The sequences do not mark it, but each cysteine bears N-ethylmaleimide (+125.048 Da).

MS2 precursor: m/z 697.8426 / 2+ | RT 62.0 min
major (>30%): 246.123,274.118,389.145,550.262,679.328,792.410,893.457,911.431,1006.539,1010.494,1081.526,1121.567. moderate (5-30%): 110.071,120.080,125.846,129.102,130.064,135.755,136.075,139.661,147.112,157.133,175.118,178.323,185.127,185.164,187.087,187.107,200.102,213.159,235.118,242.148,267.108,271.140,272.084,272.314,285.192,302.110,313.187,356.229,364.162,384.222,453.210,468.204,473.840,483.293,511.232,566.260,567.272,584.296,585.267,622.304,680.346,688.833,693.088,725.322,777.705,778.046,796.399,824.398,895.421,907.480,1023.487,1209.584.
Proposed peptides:
1. SWDLTIGAETSSK	99%
PTMs: none; Molecular formula: C60H95N15O23; Theoretical neutral mass: 1393.6725 Da; Neutral mass: 1393.671 Da
Annotated peaks:
- 129.102: y_1-H2O
- 147.112: y_1
- 242.148: IGA internal
- 246.123: a_2
- 274.118: b_2
- 389.145: b_3
- 585.267: b_5-H2O
- 622.304: y_6
- 679.328: y_7
- 688.833: precursor-H2O++
- 792.410: y_8
- 893.457: y_9
- 1006.539: y_10
- 1121.567: y_11

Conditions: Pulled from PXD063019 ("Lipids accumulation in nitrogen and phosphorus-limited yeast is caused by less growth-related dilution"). Organisms in this study: Yarrowia lipolytica and Rhodotorula toruloides. Conditions of this sample: strain: IFO0880; material: cells; method: label-free data-dependent acquisition, Orbitrap Fusion Lumos. The peptides result from digestion with trypsin. Dissociation method: HCD.